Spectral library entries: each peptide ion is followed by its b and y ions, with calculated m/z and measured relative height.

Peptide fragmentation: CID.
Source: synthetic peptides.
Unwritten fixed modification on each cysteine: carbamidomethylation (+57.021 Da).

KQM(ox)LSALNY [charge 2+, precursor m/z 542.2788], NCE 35
m/z 182.08 intensidad 25 [y1]
m/z 257.16 intensidad 1 [b2]
m/z 296.12 intensidad 53 [y2]
m/z 338.18 intensidad 1 [b6^2]
m/z 394.72 intensidad 22 [b7^2]
m/z 404.20 intensidad 8 [b3]
m/z 409.21 intensidad 18 [y3]
m/z 451.74 intensidad 53 [b8^2]
m/z 480.25 intensidad 15 [y4]
m/z 517.28 intensidad 32 [b4]
m/z 567.28 intensidad 16 [y5]
m/z 604.31 intensidad 23 [b5]
m/z 675.35 intensidad 41 [b6]
m/z 680.36 intensidad 7 [y6]
m/z 788.43 intensidad 100 [b7]
m/z 827.40 intensidad 3 [y7]
m/z 902.48 intensidad 65 [b8]

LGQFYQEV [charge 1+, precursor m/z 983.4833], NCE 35
m/z 299.17 intensidad 5 [b3]
m/z 375.19 intensidad 5 [y3]
m/z 446.24 intensidad 7 [b4]
m/z 538.25 intensidad 15 [y4]
m/z 609.30 intensidad 39 [b5]
m/z 685.32 intensidad 14 [y5]
m/z 737.36 intensidad 61 [b6]
m/z 813.38 intensidad 9 [y6]
m/z 866.40 intensidad 100 [b7]
m/z 870.40 intensidad 2 [y7]

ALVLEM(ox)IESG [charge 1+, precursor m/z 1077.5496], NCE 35
m/z 397.28 intensidad 1 [b4]
m/z 526.32 intensidad 3 [b5]
m/z 552.23 intensidad 3 [y5]
m/z 673.36 intensidad 21 [b6]
m/z 681.28 intensidad 5 [y6]
m/z 786.44 intensidad 64 [b7]
m/z 794.36 intensidad 10 [y7]
m/z 893.43 intensidad 7 [y8]
m/z 915.49 intensidad 72 [b8]
m/z 1002.52 intensidad 100 [b9]

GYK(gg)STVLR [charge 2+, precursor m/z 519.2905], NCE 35
m/z 175.12 intensidad 7 [y1]
m/z 221.09 intensidad 2 [b2]
m/z 288.20 intensidad 15 [y2]
m/z 387.27 intensidad 9 [y3]
m/z 409.25 intensidad 100 [y6^2]
m/z 463.23 intensidad 81 [b3]
m/z 488.32 intensidad 21 [y4]
m/z 490.78 intensidad 15 [y7^2]
m/z 550.26 intensidad 8 [b4]
m/z 575.35 intensidad 88 [y5]
m/z 651.31 intensidad 3 [b5]
m/z 750.38 intensidad 9 [b6]
m/z 817.49 intensidad 16 [y6]
m/z 863.46 intensidad 11 [b7]

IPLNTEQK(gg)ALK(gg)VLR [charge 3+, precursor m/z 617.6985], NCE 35
m/z 211.14 intensidad 9 [b2]
m/z 288.20 intensidad 18 [y2]
m/z 315.21 intensidad 5 [y4^2]
m/z 324.23 intensidad 5 [b3]
m/z 371.75 intensidad 14 [y5^2]
m/z 387.27 intensidad 41 [y3]
m/z 407.27 intensidad 9 [y6^2]
m/z 438.27 intensidad 5 [b4]
m/z 519.78 intensidad 9 [b8^2]
m/z 528.34 intensidad 27 [y7^2]
m/z 539.32 intensidad 14 [b5]
m/z 555.30 intensidad 27 [b9^2]
m/z 592.37 intensidad 14 [y8^2]
m/z 629.41 intensidad 73 [y4]
m/z 656.89 intensidad 9 [y9^2]
m/z 668.36 intensidad 14 [b6]
m/z 707.41 intensidad 36 [y10^2]
m/z 732.91 intensidad 27 [b11^2]
m/z 742.49 intensidad 77 [y5]
m/z 764.43 intensidad 50 [y11^2]
m/z 782.45 intensidad 41 [b12^2]
m/z 796.42 intensidad 27 [b7]
m/z 813.53 intensidad 68 [y6]
m/z 820.98 intensidad 100 [y12^2]
m/z 838.99 intensidad 32 [b13^2]
m/z 869.50 intensidad 82 [y13^2]
m/z 1109.59 intensidad 5 [b9]

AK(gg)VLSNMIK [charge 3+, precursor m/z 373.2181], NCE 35
m/z 130.60 intensidad 2 [y2^2]
m/z 147.11 intensidad 16 [y1]
m/z 157.59 intensidad 4 [b2^2]
m/z 196.12 intensidad 1 [y3^2]
m/z 207.13 intensidad 6 [b3^2]
m/z 253.14 intensidad 11 [y4^2]
m/z 260.20 intensidad 41 [y2]
m/z 263.67 intensidad 29 [b4^2]
m/z 296.66 intensidad 14 [y5^2]
m/z 307.19 intensidad 12 [b5^2]
m/z 314.18 intensidad 31 [b2]
m/z 353.20 intensidad 43 [y6^2]
m/z 364.21 intensidad 100 [b6^2]
m/z 391.24 intensidad 11 [y3]
m/z 402.74 intensidad 22 [y7^2]
m/z 413.25 intensidad 34 [b3]
m/z 429.73 intensidad 17 [b7^2]
m/z 486.27 intensidad 21 [b8^2]
m/z 505.28 intensidad 17 [y4]
m/z 523.80 intensidad 2 [y8^2]
m/z 526.33 intensidad 7 [b4]
m/z 592.31 intensidad 63 [y5]
m/z 613.37 intensidad 6 [b5]
m/z 705.40 intensidad 11 [y6]
m/z 727.41 intensidad 2 [b6]
m/z 804.46 intensidad 1 [y7]
m/z 858.45 intensidad 3 [b7]

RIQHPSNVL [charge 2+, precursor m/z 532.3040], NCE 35
m/z 345.21 intensidad 2 [y3]
m/z 360.20 intensidad 2 [b6^2]
m/z 398.25 intensidad 26 [b3]
m/z 417.22 intensidad 33 [b7^2]
m/z 432.25 intensidad 1 [y4]
m/z 454.25 intensidad 2 [y8^2]
m/z 466.76 intensidad 100 [b8^2]
m/z 535.31 intensidad 3 [b4]
m/z 632.36 intensidad 3 [b5]
m/z 666.36 intensidad 2 [y6]
m/z 719.39 intensidad 3 [b6]
m/z 833.44 intensidad 2 [b7]

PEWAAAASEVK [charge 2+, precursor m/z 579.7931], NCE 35
m/z 227.10 intensidad 28 [b2]
m/z 246.18 intensidad 7 [y2]
m/z 375.22 intensidad 2 [y3]
m/z 413.18 intensidad 20 [b3]
m/z 462.26 intensidad 12 [y4]
m/z 466.75 intensidad 3 [y9^2]
m/z 484.22 intensidad 17 [b4]
m/z 531.27 intensidad 2 [y10^2]
m/z 533.29 intensidad 17 [y5]
m/z 555.26 intensidad 15 [b5]
m/z 604.33 intensidad 30 [y6]
m/z 626.29 intensidad 10 [b6]
m/z 675.37 intensidad 46 [y7]
m/z 697.33 intensidad 8 [b7]
m/z 746.40 intensidad 46 [y8]
m/z 784.36 intensidad 3 [b8]
m/z 913.41 intensidad 7 [b9]
m/z 932.48 intensidad 100 [y9]
m/z 1012.47 intensidad 7 [b10]
m/z 1061.53 intensidad 9 [y10]

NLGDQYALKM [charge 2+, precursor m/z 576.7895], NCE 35
m/z 228.13 intensidad 18 [b2]
m/z 278.15 intensidad 34 [y2]
m/z 285.16 intensidad 2 [b3]
m/z 313.17 intensidad 4 [y5^2]
m/z 391.24 intensidad 12 [y3]
m/z 400.18 intensidad 4 [b4]
m/z 462.27 intensidad 6 [y4]
m/z 463.23 intensidad 2 [y8^2]
m/z 502.26 intensidad 22 [b9^2]
m/z 519.77 intensidad 13 [y9^2]
m/z 528.24 intensidad 4 [b5]
m/z 625.34 intensidad 6 [y5]
m/z 691.30 intensidad 4 [b6]
m/z 753.40 intensidad 6 [y6]
m/z 762.34 intensidad 7 [b7]
m/z 868.42 intensidad 7 [y7]
m/z 875.43 intensidad 46 [b8]
m/z 925.44 intensidad 100 [y8]
m/z 1003.52 intensidad 19 [b9]

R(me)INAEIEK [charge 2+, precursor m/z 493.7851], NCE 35
m/z 147.11 intensidad 9 [y1]
m/z 276.16 intensidad 15 [y2]
m/z 284.21 intensidad 1 [b2]
m/z 299.67 intensidad 1 [b5^2]
m/z 389.24 intensidad 29 [y3]
m/z 398.25 intensidad 2 [b3]
m/z 469.29 intensidad 7 [b4]
m/z 589.32 intensidad 2 [y5]
m/z 598.33 intensidad 87 [b5]
m/z 703.36 intensidad 1 [y6]
m/z 711.41 intensidad 78 [b6]
m/z 816.45 intensidad 4 [y7]
m/z 840.46 intensidad 100 [b7]

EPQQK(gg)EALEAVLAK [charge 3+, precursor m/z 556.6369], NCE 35
m/z 166.12 intensidad 6 [y3^2]
m/z 215.65 intensidad 2 [y4^2]
m/z 218.15 intensidad 18 [y2]
m/z 227.10 intensidad 8 [b2]
m/z 315.69 intensidad 7 [y6^2]
m/z 331.23 intensidad 22 [y3]
m/z 355.16 intensidad 7 [b3]
m/z 363.18 intensidad 3 [b5^2]
m/z 372.24 intensidad 31 [y7^2]
m/z 407.76 intensidad 18 [y8^2]
m/z 427.70 intensidad 15 [b6^2]
m/z 430.30 intensidad 37 [y4]
m/z 463.22 intensidad 13 [b7^2]
m/z 472.28 intensidad 12 [y9^2]
m/z 483.22 intensidad 10 [b4]
m/z 501.34 intensidad 75 [y5]
m/z 519.76 intensidad 22 [b8^2]
m/z 584.29 intensidad 10 [b9^2]
m/z 593.35 intensidad 28 [y10^2]
m/z 619.80 intensidad 7 [b10^2]
m/z 630.38 intensidad 100 [y6]
m/z 657.37 intensidad 20 [y11^2]
m/z 669.34 intensidad 9 [b11^2]
m/z 721.40 intensidad 68 [y12^2]
m/z 725.36 intensidad 5 [b5]
m/z 725.88 intensidad 19 [b12^2]
m/z 743.47 intensidad 51 [y7]
m/z 761.40 intensidad 9 [b13^2]
m/z 769.93 intensidad 14 [y13^2]
m/z 814.50 intensidad 33 [y8]
m/z 854.40 intensidad 1 [b6]
m/z 925.44 intensidad 6 [b7]
m/z 943.55 intensidad 6 [y9]